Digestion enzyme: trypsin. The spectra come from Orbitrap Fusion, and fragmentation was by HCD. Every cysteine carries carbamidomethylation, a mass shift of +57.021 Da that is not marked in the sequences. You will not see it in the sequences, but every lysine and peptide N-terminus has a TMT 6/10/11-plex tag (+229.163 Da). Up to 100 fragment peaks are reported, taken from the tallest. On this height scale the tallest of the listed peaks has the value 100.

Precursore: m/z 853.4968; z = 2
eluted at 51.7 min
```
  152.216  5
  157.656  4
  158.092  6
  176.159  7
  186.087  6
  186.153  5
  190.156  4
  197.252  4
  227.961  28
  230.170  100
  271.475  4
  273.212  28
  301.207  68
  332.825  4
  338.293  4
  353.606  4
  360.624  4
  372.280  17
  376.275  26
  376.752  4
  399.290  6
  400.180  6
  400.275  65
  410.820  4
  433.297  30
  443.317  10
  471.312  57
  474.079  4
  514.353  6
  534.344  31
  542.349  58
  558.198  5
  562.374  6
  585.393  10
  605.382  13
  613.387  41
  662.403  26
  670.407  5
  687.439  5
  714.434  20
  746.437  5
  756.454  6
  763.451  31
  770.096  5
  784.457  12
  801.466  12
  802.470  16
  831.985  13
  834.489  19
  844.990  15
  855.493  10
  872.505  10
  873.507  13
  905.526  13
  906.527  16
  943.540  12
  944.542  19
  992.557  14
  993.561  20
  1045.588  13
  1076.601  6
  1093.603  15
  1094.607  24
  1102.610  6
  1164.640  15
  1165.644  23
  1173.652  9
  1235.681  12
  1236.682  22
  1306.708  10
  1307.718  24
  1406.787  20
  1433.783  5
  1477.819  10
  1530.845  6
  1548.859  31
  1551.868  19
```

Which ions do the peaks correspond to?
* 376.275 = y1
* 433.297 = y2
* 534.344 = y3
* 605.382 = y4
* 662.403 = y5
* 763.451 = y6
* 834.489 = y7
* 905.526 = y8
* 992.557 = y9
* 1093.603 = y10
* 1164.640 = y11
* 1235.681 = y12
* 1306.708 = y13
* 301.207 = b1
* 400.275 = b2
* 471.312 = b3
* 542.349 = b4
* 613.387 = b5
* 714.434 = b6
* 801.466 = b7
* 872.505 = b8
* 943.540 = b9
* 273.212 = a1
* 372.280 = a2
* 443.317 = a3
* 514.353 = a4
* 585.393 = a5
* 230.170 = whole tag

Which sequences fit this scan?
AVAAATSAATGATGK
Conf.: almost certain, 99%

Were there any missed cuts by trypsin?
No.

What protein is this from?
Chromodomain-helicase-DNA-binding protein Mi-2 homolog (Mi-2, O97159), residues 1700 to 1714 (not unique: other genes encoding it, 1).